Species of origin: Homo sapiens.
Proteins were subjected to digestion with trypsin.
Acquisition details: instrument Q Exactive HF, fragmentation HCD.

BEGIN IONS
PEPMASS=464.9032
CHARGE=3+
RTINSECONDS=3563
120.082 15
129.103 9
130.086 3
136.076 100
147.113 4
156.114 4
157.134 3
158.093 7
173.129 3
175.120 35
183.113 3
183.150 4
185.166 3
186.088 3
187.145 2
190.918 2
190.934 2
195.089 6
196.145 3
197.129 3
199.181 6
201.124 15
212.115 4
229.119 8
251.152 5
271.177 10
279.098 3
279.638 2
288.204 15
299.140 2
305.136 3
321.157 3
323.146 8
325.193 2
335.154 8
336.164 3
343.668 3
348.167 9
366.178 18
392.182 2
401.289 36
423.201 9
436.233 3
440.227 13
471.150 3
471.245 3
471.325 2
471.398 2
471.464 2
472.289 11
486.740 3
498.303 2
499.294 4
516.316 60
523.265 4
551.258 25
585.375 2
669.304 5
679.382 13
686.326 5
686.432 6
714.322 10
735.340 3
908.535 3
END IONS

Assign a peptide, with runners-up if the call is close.
DIHGQYYDLLR - 99%

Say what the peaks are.
imm(Y)	136.076
y1-NH3	158.093
y1	175.120
internal GQ	186.088
internal HG	195.089
a2	201.124
b2	229.119
internal IH	251.152
y2-NH3	271.177
internal YD	279.098
y2	288.204
internal HGQ	323.146
b3-H2O	348.167
b3	366.178
internal YDL	392.182
y3	401.289
b4	423.201
internal IHGQ	436.233
y4-H2O	498.303
y4-NH3	499.294
y4	516.316
a5	523.265
b5	551.258
y5	679.382
a6	686.326
b6	714.322